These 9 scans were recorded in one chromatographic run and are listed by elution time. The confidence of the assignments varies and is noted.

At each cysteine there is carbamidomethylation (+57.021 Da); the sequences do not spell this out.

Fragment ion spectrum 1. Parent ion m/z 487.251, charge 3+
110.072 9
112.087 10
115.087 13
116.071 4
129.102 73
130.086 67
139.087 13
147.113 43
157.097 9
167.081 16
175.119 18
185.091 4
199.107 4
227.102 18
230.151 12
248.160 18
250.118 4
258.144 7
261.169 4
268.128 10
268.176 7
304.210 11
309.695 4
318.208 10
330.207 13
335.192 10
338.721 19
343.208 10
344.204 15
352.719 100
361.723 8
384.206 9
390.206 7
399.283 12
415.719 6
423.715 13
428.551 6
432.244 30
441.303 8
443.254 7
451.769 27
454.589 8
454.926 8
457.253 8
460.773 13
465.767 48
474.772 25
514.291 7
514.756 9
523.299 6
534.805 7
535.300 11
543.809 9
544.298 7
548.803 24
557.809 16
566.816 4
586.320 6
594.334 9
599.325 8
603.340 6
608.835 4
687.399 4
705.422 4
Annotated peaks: 147.113 -> y1 | 248.160 -> y2 | 335.192 -> y3 | 432.244 -> y4 | 441.303 -> b3 | 318.208 -> b5 2+ | 514.756 -> b8 2+ | 129.102 -> y1-H2O | 130.086 -> y1-NH3 | 230.151 -> y2-H2O | 116.071 -> y2-NH3 2+ | 268.176 -> b2-NH3 | 261.169 -> b4-NH3 2+ | 309.695 -> b5-NH3 2+ | 352.719 -> b6-H3PO4 2+ | 465.767 -> b8-H3PO4 2+ | 514.291 -> b9-H3PO4 2+ | 557.809 -> b10-H3PO4 2+ | 454.589 -> prec-H3PO4 3+ | 157.097 -> PS-CO internal | 167.081 -> PS-H2O internal | 185.091 -> PS internal | 199.107 -> PE-CO internal | 227.102 -> PE internal | 112.087 -> immonium R-NH3 | 454.926 -> prec-H3PO4 3+ iso1
Ranked matches:
#1 KRRPPS[Phospho]PEPSTK	high, 99%
Share of listed intensity explained: 58%
Taxon: Homo sapiens

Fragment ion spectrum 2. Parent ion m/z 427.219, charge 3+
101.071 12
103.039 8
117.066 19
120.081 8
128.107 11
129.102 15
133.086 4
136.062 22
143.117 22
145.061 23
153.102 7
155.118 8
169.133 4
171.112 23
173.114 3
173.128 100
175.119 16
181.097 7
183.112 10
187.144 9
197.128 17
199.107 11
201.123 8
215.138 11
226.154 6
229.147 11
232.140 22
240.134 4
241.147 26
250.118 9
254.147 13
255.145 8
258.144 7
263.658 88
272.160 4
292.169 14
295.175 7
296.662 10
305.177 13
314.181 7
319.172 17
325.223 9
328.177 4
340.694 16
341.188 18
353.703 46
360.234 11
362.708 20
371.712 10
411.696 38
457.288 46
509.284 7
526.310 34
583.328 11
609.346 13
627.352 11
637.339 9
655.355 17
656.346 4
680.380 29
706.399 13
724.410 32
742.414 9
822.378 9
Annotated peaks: 175.119 -> y1 | 232.140 -> y2 | 360.234 -> y3 | 457.288 -> y4 | 229.147 -> y4 2+ | 822.378 -> y7 | 411.696 -> y7 2+ | 145.061 -> b2 | 258.144 -> b3 | 526.310 -> y5-H3PO4 | 263.658 -> y5-H3PO4 2+ | 627.352 -> y6-H3PO4 | 314.181 -> y6-H3PO4 2+ | 724.410 -> y7-H3PO4 | 362.708 -> y7-H3PO4 2+ | 240.134 -> b3-H2O | 117.066 -> a2 | 254.147 -> GLT-H2O internal | 272.160 -> GLT internal
Ranked matches:
#1 SGLTVPTS[Phospho]PKGR	high, 99%
Share of listed intensity explained: 39%
Taxon: Homo sapiens

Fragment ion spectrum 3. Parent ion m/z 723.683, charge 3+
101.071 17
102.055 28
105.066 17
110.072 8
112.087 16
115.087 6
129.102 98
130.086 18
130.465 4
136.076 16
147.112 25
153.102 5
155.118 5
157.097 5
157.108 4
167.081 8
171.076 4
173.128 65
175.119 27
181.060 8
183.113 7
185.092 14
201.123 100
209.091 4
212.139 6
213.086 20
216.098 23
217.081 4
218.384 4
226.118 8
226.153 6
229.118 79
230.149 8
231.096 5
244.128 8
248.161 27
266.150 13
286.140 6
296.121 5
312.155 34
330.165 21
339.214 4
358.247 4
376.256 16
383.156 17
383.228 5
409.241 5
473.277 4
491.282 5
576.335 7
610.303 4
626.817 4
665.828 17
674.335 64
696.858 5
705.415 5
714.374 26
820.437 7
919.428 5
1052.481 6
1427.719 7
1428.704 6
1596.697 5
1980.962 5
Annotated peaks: 147.112 -> y1 | 248.161 -> y2 | 376.256 -> y3 | 491.282 -> y4 | 705.415 -> y6 | 820.437 -> y7 | 229.118 -> b2 | 330.165 -> b3 | 129.102 -> y1-H2O | 130.086 -> y1-NH3 | 230.149 -> y2-H2O | 358.247 -> y3-H2O | 473.277 -> y4-H2O | 714.374 -> y13-H3PO4 2+ | 312.155 -> b3-H2O | 201.123 -> a2 | 101.071 -> immonium Q | 102.055 -> immonium E
Ranked matches:
#1 VETVSQPSES[Phospho]PKDTIDKTK	fairly high, 85%
#2 VETVSQPS[Phospho]ESPKDTIDKTK	very low, 10%
Share of listed intensity explained: 51%
Taxon: Homo sapiens

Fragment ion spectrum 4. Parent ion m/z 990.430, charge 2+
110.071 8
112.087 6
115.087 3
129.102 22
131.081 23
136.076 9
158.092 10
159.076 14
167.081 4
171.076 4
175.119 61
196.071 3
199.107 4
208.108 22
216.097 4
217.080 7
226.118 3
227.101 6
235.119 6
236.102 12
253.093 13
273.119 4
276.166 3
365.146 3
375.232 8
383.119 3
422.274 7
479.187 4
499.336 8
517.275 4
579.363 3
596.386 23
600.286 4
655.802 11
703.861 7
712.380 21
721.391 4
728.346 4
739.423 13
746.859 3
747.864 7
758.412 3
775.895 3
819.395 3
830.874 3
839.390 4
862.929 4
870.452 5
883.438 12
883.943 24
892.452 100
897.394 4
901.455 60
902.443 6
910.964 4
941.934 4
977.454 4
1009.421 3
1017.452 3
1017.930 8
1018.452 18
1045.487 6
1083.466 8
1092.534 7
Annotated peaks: 175.119 -> y1 | 276.166 -> y2 | 375.232 -> y3 | 739.423 -> y6 | 158.092 -> y1-NH3 | 712.380 -> y12-H3PO4 2+ | 728.346 -> b7-H3PO4 | 110.071 -> immonium H | 112.087 -> immonium R-NH3 | 136.076 -> immonium Y
Ranked matches:
#1 S[Phospho]FGSPNRAYT[Phospho]HQVVTR	low, 40%
#2 SFGS[Phospho]PNRAYT[Phospho]HQVVTR	low, 40%
#3 S[Phospho]FGS[Phospho]PNRAYTHQVVTR	very low, 10%
Taxon: Homo sapiens

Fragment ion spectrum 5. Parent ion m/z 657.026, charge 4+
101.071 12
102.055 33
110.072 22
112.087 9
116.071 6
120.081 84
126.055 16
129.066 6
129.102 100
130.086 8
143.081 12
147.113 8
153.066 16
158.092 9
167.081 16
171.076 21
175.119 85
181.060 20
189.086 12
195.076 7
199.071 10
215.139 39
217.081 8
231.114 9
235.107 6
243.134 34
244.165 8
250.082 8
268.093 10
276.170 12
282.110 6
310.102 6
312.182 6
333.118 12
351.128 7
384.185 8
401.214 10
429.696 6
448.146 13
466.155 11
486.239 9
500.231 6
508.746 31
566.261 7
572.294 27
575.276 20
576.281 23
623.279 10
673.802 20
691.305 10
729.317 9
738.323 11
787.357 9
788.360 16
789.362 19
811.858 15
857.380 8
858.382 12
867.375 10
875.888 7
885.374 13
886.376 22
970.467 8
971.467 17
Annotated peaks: 175.119 -> y1 | 312.182 -> y2 | 572.294 -> y4 | 508.746 -> y7 2+ | 566.261 -> y8 2+ | 623.279 -> y9 2+ | 673.802 -> y10 2+ | 738.323 -> y11 2+ | 811.858 -> y12 2+ | 875.888 -> y13 2+ | 217.081 -> b2 | 158.092 -> y1-NH3 | 500.231 -> y7-NH3 2+ | 729.317 -> y11-H2O 2+ | 867.375 -> y13-NH3 2+ | 199.071 -> b2-H2O | 102.055 -> a1 | 189.086 -> a2 | 101.071 -> immonium Q | 110.072 -> immonium H | 112.087 -> immonium R-NH3 | 120.081 -> immonium F
Ranked matches:
#1 ESS[Phospho]TDFKQFETNDQCRPYHR	low, 55%
#2 ESST[Phospho]DFKQFETNDQCRPYHR	very low, 30%
#3 ES[Phospho]STDFKQFETNDQCRPYHR	very low, 15%
Taxon: Homo sapiens

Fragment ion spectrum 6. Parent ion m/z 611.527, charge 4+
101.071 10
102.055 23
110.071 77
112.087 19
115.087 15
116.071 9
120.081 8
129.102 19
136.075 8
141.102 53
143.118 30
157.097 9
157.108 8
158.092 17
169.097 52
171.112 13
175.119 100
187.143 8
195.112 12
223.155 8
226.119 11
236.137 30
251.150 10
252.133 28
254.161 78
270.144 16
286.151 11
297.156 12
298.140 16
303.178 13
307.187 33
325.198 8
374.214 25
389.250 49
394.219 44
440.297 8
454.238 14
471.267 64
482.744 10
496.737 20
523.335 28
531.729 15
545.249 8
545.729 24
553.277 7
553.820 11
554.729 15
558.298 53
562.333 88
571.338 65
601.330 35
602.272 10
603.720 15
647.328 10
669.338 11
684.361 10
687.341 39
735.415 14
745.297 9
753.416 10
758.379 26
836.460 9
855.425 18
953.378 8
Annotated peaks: 175.119 -> y1 | 303.178 -> y2 | 374.214 -> y3 | 471.267 -> y4 | 236.137 -> y4 2+ | 558.298 -> y5 | 687.341 -> y6 | 758.379 -> y7 | 855.425 -> y8 | 254.161 -> b2 | 325.198 -> b3 | 603.720 -> b10 2+ | 157.108 -> y1-H2O | 158.092 -> y1-NH3 | 286.151 -> y2-NH3 | 454.238 -> y4-NH3 | 307.187 -> b3-H2O | 394.219 -> b4-H3PO4 | 745.297 -> b7-H3PO4 | 554.729 -> b10-H3PO4 2+ | 141.102 -> PA-CO internal | 169.097 -> PA internal | 223.155 -> HL-CO internal | 251.150 -> HL internal | 252.133 -> PAT-H2O internal | 270.144 -> PAT internal | 297.156 -> PAQ internal | 298.140 -> PAE internal | 101.071 -> immonium Q | 102.055 -> immonium E | 110.071 -> immonium H | 112.087 -> immonium R-NH3
Ranked matches:
#1 RPAS[Phospho]PSS[Phospho]PEHLPATPAESPAQR	medium, 75%
#2 RPAS[Phospho]PS[Phospho]SPEHLPATPAESPAQR	very low, 20%
Taxon: Homo sapiens

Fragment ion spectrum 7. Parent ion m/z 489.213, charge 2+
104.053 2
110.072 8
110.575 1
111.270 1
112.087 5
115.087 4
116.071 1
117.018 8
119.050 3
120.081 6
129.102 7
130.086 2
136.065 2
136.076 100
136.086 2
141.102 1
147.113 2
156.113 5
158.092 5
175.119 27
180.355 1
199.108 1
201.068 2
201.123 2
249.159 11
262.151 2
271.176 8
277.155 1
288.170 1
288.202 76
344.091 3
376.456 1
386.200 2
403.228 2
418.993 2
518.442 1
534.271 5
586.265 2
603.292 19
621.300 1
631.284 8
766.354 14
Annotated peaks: 175.119 -> y1 | 288.202 -> y2 | 403.228 -> y3 | 534.271 -> y4 | 277.155 -> b2 | 158.092 -> y1-NH3 | 271.176 -> y2-NH3 | 386.200 -> y3-NH3 | 603.292 -> y5-H3PO4 | 766.354 -> y6-H3PO4 | 249.159 -> a2 | 104.053 -> immonium M | 112.087 -> immonium R-NH3 | 136.076 -> immonium Y
Ranked matches:
#1 LYS[Phospho]MDLR	high, 99%
Share of listed intensity explained: 78%
Taxon: Homo sapiens

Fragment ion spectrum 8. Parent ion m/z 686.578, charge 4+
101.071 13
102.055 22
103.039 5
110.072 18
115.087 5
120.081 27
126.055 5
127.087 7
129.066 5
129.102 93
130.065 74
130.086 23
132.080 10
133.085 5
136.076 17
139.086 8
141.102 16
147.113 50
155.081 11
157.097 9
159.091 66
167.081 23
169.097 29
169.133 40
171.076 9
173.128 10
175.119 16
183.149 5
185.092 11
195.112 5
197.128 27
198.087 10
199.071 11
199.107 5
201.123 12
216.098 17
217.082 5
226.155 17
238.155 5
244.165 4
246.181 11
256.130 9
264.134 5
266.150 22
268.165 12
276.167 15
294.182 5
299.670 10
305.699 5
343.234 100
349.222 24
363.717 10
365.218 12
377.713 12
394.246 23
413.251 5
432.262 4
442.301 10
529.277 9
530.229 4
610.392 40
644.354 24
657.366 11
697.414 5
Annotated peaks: 147.113 -> y1 | 246.181 -> y2 | 343.234 -> y3 | 442.301 -> y4 | 610.392 -> y6 | 305.699 -> y6 2+ | 226.155 -> b2 | 394.246 -> b4 | 129.102 -> y1-H2O | 130.086 -> y1-NH3 | 657.366 -> b7-H3PO4 | 377.713 -> b8-H3PO4 2+ | 256.130 -> SPA internal | 266.150 -> PPA internal | 268.165 -> PAV internal | 365.218 -> PAVP internal | 101.071 -> immonium Q | 159.091 -> immonium W
Ranked matches:
#1 KPPAPPS[Phospho]PVQSQS[Phospho]PSTNWSPAVPVK	low, 50%
#2 KPPAPPS[Phospho]PVQS[Phospho]QSPSTNWSPAVPVK	very low, 15%
#3 KPPAPPS[Phospho]PVQSQSPS[Phospho]TNWSPAVPVK	very low, 10%
#4 KPPAPPS[Phospho]PVQSQSPST[Phospho]NWSPAVPVK	very low, 5%
#5 another sequence or form	very low, 20%

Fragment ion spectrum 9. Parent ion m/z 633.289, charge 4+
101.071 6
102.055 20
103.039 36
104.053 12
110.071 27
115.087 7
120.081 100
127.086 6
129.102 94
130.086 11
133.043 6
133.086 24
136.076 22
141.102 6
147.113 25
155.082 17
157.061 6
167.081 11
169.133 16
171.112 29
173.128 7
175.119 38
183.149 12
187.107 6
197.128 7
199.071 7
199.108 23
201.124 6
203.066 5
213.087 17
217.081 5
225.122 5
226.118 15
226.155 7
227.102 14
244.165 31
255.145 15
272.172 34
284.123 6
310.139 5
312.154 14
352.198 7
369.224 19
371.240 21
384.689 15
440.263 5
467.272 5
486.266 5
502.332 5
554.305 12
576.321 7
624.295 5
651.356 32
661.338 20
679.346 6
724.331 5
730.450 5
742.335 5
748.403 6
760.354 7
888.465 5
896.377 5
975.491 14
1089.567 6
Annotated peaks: 175.119 -> y1 | 272.172 -> y2 | 369.224 -> y3 | 440.263 -> y4 | 554.305 -> y5 | 651.356 -> y6 | 748.403 -> y7 | 724.331 -> y13 2+ | 199.108 -> b2 | 760.354 -> b7 | 255.145 -> y2-NH3 | 352.198 -> y3-NH3 | 888.465 -> y9-H3PO4 | 975.491 -> y10-H3PO4 | 742.335 -> b7-H2O | 171.112 -> a2 | 310.139 -> PPD internal | 102.055 -> immonium E | 120.081 -> immonium F | 133.043 -> immonium C(cam)
Ranked matches:
#1 TPPDTTFPEPTCLSAS[Phospho]PPNAPPR	fairly high, 90%
#2 TPPDTTFPEPTCLS[Phospho]ASPPNAPPR	very low, 5%
Share of listed intensity explained: 40%
Taxon: Homo sapiens

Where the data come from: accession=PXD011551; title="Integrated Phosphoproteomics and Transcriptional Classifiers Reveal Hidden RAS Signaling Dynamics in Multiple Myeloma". Sample: Homo sapiens. Sample conditions: health: multiple myeloma; strain: MM.1S; extract: phosphopeptide enrichment (Fe3+-IMAC). Cleavage enzyme: trypsin. Acquisition details: instrument Q Exactive Plus, fragmentation HCD.